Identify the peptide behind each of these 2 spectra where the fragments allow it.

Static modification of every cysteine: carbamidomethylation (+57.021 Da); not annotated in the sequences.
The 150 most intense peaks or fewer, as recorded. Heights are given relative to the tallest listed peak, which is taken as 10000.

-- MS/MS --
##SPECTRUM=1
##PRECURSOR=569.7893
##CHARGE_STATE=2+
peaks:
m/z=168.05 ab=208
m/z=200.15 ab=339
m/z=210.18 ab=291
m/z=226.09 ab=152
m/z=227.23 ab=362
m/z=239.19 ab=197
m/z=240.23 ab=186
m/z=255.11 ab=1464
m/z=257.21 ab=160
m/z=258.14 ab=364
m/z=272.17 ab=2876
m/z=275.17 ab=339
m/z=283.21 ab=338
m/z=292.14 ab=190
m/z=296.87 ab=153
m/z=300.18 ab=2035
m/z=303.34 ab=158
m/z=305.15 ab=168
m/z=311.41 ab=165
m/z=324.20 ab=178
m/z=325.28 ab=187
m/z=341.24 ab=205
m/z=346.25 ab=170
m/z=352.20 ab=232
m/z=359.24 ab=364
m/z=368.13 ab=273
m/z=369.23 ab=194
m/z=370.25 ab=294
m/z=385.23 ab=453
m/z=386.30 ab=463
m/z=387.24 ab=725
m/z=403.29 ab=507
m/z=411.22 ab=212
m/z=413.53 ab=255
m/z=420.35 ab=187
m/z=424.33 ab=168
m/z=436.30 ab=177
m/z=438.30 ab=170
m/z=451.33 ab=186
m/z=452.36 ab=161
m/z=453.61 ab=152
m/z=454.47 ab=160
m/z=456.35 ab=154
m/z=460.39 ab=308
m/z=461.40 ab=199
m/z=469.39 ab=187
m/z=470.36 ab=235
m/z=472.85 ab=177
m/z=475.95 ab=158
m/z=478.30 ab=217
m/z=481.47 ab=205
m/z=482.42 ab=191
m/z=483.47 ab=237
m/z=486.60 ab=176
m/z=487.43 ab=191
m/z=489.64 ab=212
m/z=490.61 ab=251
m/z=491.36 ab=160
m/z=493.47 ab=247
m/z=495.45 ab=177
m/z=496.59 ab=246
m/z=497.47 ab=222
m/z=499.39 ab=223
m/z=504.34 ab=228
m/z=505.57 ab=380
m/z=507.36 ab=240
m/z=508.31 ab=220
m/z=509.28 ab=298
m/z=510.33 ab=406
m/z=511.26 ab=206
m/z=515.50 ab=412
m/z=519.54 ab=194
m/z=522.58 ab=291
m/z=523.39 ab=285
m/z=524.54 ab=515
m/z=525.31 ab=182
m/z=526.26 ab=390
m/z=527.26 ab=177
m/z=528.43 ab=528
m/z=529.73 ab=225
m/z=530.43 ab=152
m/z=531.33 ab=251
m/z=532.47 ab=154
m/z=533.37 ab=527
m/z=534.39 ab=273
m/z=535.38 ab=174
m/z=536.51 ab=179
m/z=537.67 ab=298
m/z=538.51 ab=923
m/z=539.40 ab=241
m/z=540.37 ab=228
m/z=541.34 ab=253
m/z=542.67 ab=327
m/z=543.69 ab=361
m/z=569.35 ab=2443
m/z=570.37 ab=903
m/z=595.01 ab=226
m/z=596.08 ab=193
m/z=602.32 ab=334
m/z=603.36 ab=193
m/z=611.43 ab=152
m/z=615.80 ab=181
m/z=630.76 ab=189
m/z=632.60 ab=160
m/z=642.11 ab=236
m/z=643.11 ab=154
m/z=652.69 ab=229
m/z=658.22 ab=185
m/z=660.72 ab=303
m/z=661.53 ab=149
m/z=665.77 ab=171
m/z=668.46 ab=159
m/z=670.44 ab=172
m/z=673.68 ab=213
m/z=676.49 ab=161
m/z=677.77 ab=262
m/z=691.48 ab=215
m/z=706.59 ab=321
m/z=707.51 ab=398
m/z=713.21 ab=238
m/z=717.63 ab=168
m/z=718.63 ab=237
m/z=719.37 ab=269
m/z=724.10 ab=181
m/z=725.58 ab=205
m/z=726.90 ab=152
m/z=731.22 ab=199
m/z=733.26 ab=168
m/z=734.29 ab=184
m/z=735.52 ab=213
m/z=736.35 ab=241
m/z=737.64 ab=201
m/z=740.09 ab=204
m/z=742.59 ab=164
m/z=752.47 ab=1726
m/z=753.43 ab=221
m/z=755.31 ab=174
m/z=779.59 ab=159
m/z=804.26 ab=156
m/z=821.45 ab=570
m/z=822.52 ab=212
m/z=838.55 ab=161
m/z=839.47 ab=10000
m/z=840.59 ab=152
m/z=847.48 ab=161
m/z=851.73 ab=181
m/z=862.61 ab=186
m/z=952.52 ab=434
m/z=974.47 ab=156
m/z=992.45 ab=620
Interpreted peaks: -
Likeliest peptide: no reliable match

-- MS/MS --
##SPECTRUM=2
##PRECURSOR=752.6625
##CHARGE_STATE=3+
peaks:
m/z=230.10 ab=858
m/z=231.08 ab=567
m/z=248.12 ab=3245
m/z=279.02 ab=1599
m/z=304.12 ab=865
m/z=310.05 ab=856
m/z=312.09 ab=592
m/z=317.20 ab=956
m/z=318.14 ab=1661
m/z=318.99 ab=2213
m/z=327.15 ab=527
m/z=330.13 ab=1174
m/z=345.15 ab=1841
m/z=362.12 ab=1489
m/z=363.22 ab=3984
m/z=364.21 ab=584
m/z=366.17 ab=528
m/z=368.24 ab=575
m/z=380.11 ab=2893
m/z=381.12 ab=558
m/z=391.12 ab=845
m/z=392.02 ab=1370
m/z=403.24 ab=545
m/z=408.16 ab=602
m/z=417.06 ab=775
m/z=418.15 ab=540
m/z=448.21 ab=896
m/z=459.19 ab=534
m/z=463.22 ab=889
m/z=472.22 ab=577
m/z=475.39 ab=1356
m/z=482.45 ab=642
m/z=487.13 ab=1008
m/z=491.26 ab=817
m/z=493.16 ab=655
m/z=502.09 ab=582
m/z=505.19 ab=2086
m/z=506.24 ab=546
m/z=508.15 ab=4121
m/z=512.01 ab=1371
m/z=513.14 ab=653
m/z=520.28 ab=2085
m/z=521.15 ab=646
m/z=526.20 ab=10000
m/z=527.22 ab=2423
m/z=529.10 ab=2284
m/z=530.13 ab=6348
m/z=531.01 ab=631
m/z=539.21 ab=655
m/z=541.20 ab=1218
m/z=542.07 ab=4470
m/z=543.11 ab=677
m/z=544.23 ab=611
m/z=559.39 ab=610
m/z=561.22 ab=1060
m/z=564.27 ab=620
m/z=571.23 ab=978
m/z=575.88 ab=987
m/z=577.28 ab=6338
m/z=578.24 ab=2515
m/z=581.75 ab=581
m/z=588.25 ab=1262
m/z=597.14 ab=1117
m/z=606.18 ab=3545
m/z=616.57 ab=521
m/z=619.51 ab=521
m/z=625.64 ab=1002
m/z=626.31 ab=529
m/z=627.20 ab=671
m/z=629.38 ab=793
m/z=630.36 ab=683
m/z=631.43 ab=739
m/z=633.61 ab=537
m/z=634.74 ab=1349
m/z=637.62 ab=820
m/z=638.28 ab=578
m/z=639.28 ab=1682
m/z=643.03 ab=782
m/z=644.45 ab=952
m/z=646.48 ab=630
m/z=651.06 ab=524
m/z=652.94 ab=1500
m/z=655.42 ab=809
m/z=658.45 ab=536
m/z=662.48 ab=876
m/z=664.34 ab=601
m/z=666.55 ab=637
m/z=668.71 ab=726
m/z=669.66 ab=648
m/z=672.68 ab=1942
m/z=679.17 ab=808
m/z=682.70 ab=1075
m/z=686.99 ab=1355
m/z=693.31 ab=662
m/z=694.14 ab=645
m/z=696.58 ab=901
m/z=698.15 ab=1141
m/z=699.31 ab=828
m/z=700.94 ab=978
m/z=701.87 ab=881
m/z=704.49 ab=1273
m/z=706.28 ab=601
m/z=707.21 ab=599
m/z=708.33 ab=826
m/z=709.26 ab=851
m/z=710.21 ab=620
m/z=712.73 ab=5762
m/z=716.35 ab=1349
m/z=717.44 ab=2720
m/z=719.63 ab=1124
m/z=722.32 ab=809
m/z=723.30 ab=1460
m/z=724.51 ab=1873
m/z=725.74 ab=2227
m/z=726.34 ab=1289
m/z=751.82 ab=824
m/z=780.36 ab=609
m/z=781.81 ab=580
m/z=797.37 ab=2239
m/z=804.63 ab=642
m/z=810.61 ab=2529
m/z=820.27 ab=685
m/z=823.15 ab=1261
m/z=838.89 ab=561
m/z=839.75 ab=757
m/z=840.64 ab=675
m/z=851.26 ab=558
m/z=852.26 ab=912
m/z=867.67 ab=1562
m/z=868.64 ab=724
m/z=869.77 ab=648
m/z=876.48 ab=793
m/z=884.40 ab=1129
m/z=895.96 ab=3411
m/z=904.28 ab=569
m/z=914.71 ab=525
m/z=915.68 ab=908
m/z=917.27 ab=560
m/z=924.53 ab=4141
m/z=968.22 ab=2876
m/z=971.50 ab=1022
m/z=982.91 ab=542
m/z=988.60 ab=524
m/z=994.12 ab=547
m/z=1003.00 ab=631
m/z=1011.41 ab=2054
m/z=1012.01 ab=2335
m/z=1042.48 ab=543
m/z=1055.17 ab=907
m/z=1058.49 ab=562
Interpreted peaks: -
Likeliest peptide: no reliable match

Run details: The study covers Mus musculus and Rattus norvegicus. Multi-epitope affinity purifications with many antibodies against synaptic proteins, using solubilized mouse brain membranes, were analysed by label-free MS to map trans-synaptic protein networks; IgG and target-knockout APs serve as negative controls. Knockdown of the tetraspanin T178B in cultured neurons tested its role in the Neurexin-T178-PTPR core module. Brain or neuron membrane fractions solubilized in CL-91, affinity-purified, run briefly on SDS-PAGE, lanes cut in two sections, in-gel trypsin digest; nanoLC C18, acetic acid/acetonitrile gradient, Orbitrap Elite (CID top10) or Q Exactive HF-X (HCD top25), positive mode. The sample: material: brain membrane fraction; treatment: affinity purification with anti-NRX1-3; method: Orbitrap Elite, CID top10. The digesting enzyme was trypsin. MS2 resolution: low (0.5 m/z tolerance).